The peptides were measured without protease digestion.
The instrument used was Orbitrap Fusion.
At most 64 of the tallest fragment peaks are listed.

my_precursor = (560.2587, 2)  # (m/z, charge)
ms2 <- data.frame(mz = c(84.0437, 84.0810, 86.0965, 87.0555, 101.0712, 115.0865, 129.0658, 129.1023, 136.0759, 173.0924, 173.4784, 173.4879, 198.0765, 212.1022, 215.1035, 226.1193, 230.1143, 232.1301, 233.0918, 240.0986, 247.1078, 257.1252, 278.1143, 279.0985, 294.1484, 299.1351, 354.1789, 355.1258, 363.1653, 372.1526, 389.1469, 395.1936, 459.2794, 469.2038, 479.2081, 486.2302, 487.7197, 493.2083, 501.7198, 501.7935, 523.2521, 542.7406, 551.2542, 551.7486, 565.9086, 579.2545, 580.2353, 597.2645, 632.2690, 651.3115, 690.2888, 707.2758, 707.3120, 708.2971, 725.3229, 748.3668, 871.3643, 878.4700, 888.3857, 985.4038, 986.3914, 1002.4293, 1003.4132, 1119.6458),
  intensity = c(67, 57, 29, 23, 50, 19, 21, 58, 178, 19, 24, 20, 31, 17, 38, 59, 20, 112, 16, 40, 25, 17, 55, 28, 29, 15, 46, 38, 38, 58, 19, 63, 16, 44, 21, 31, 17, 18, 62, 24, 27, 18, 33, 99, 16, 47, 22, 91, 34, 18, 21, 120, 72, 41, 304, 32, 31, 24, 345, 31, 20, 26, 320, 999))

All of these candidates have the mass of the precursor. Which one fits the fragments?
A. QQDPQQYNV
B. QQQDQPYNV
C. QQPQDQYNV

A. Number of matched b and y ions: 12 for A, 6 for B and 9 for C.

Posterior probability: 0.99
Annotated peaks:
Imm-Q-NH3 84.04
Imm-N 87.06
a(1)+ 101.07
Imm-Y 136.08
y(2)-NH3+ 215.10
int(PQ) 226.12
y(2)+ 232.13
b(2)-NH3+ 240.10
b(2)+ 257.13
int(YN) 278.11
int(PQQ) 354.18
b(3)-NH3+ 355.13
b(3)+ 372.15
y(3)+ 395.19
b(4)+ 469.20
y(4)+ 523.25
parent-H2O++ 551.25
parent-NH3++ 551.75
b(5)-H2O+ 579.25
b(5)-NH3+ 580.24
b(5)+ 597.26
y(5)+ 651.31
b(6)-H2O+ 707.31
b(6)-NH3+ 708.30
b(6)+ 725.32
y(6)+ 748.37
b(7)-NH3+ 871.36
b(7)+ 888.39
b(8)-NH3+ 985.40
b(8)+ 1002.43